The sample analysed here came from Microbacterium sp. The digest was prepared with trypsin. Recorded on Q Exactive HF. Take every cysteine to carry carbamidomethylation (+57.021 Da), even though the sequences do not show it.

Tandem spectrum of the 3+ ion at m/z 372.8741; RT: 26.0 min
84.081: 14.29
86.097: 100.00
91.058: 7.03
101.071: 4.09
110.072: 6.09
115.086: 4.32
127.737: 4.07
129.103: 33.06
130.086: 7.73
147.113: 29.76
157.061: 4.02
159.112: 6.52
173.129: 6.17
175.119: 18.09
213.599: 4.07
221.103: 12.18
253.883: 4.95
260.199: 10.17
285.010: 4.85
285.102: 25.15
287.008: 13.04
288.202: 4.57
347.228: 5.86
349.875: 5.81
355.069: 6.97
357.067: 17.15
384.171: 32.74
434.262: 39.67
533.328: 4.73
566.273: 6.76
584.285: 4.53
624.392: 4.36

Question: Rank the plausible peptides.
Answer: M(+15.99)HVLSVSSLK (99%)

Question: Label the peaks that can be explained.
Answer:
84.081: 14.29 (imm(K-NH3))
86.097: 100.00 (imm(L/I))
91.058: 7.03 (?)
101.071: 4.09 (?)
110.072: 6.09 (imm(H))
115.086: 4.32 (?)
127.737: 4.07 (?)
129.103: 33.06 (y1-H2O)
130.086: 7.73 (y1-NH3)
147.113: 29.76 (y1)
157.061: 4.02 (?)
159.112: 6.52 (?)
173.129: 6.17 (?)
175.119: 18.09 (?)
213.599: 4.07 (?)
221.103: 12.18 (b2-CH4SO)
253.883: 4.95 (?)
260.199: 10.17 (y2)
285.010: 4.85 (?)
285.102: 25.15 (b2)
287.008: 13.04 (?)
288.202: 4.57 (?)
347.228: 5.86 (y3)
349.875: 5.81 (?)
355.069: 6.97 (?)
357.067: 17.15 (?)
384.171: 32.74 (b3)
434.262: 39.67 (y4)
533.328: 4.73 (y5)
566.273: 6.76 (b5-H2O)
584.285: 4.53 (b5)
624.392: 4.36 (?)

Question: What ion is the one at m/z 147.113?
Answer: The m/z 147.113 peak is y1, meaning the last residue (K), charge 1+.